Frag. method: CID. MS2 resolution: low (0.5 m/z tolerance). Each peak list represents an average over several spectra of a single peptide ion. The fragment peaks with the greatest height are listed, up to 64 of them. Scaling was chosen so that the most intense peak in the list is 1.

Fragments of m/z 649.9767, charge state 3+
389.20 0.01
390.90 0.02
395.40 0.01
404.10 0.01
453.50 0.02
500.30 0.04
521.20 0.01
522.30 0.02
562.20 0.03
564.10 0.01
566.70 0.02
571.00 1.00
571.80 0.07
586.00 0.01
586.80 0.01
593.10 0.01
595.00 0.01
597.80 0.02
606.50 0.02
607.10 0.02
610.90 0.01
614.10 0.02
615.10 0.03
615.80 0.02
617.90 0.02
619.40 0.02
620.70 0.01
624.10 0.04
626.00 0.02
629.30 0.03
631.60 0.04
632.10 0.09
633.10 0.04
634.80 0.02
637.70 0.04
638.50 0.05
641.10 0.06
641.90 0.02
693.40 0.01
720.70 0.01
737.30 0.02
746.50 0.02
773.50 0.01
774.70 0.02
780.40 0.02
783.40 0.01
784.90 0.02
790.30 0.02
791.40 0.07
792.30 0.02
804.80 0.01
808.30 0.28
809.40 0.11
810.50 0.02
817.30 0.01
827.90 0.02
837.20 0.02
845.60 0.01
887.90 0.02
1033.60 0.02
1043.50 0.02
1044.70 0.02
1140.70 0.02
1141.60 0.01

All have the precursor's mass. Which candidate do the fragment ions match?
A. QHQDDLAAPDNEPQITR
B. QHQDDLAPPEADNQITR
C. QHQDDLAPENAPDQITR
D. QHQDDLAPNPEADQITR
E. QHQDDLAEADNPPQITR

B, sequence QHQDDLAPPEADNQITR. Series b and y, matched ions: 12 for A, 18 for B, 15 for C, 15 for D and 14 for E.

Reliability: very high
Assigned peaks:
453.50 → b8++
500.30 → y4-NH3
522.30 → y9++
571.00 → y10++
606.50 → y11++
624.10 → b5
737.30 → b6
746.50 → y6
791.40 → b7-NH3
792.30 → b7-NH3 iso1
808.30 → b7
809.40 → b7 iso1
1043.50 → y9
1140.70 → y10
1141.60 → y10 iso1